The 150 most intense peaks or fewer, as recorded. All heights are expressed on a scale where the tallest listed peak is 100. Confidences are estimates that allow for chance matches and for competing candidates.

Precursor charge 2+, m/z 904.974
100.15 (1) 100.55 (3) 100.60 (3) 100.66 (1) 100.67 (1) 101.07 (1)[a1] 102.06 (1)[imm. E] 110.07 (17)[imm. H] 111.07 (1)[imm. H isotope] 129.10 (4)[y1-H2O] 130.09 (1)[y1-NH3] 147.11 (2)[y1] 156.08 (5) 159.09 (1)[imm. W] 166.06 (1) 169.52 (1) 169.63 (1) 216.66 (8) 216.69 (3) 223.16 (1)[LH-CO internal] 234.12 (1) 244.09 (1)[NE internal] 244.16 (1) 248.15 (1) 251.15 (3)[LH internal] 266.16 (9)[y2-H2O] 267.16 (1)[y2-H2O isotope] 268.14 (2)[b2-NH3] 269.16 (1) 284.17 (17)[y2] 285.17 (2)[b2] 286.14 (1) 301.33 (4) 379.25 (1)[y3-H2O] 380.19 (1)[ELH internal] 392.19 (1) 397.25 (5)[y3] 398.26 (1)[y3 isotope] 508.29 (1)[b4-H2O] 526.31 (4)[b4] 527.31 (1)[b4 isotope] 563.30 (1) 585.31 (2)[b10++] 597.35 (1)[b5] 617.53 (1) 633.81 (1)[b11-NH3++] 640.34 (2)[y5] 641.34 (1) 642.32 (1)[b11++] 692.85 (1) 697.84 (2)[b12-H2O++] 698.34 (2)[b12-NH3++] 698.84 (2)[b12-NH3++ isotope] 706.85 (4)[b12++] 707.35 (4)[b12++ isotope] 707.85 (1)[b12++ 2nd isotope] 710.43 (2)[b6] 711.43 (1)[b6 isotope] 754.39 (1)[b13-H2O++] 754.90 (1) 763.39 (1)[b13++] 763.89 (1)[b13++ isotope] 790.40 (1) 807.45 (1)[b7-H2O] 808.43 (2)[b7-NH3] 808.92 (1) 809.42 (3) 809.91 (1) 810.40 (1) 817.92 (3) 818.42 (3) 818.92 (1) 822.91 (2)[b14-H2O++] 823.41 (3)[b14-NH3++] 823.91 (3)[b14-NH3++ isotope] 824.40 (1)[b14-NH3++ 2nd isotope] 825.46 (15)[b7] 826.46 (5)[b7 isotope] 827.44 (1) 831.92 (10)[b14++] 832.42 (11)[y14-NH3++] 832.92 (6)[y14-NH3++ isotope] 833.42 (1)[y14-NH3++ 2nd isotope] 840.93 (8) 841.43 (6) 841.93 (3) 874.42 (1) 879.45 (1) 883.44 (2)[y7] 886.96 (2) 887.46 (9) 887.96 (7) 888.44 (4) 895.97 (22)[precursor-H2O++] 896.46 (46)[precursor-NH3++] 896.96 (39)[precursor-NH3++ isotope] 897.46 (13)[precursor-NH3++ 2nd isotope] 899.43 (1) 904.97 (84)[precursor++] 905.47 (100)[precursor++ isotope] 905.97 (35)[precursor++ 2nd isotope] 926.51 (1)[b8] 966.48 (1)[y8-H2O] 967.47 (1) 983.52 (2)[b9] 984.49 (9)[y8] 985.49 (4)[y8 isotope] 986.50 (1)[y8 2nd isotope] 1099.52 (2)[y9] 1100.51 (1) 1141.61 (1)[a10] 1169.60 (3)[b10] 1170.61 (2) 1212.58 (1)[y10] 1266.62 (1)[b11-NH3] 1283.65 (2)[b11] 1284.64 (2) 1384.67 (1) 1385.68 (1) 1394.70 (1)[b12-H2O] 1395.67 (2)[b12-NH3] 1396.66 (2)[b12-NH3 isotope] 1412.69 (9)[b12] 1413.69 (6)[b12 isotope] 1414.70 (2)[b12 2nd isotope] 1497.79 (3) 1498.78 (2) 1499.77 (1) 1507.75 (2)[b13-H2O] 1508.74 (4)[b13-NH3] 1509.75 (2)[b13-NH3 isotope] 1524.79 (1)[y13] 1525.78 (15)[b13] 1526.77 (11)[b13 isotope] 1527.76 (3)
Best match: QRLQALDTGWNELHK, probability 99%
PTMs: none; Molecular formula: C79H125N25O24; Theoretical neutral mass: 1807.9329 Da; Cleavages seen: 12 of 14; Order not fixed by the main ion series: Q1-R2, L3-Q4

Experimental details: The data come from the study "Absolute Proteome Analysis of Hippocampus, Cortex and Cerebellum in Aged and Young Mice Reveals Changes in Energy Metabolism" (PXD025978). The sample was sourced from Mus musculus. Sample details: strain: C57BL/10J; extract: SDS lysate, MED FASP LysC and trypsin digest. enzyme=trypsin. Measured on Q Exactive HF (HCD).